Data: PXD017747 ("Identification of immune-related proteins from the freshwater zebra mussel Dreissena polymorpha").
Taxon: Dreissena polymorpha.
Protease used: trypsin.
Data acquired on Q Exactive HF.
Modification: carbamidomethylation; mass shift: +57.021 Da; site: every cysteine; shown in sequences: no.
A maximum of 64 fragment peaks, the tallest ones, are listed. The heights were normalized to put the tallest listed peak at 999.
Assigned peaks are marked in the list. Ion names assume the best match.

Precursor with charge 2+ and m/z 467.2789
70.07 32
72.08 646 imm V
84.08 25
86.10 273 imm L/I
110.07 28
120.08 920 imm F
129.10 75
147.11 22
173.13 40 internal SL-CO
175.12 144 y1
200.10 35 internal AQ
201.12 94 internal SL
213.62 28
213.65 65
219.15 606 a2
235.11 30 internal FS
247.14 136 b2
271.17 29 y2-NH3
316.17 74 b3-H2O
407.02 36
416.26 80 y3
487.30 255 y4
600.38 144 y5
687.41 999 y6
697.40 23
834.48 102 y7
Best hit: VFSLAQLR (prob. 99%)
Molecular formula: C43H72N12O11 | Error: -1.2 ppm | Backbone bonds with an ion: 6 of 7 | From protein: Calx-beta domain-containing protein (DPMN_033043, A0A9D4M330) | Position in protein: 225-232 | Order not fixed by the main ion series: Q6-L7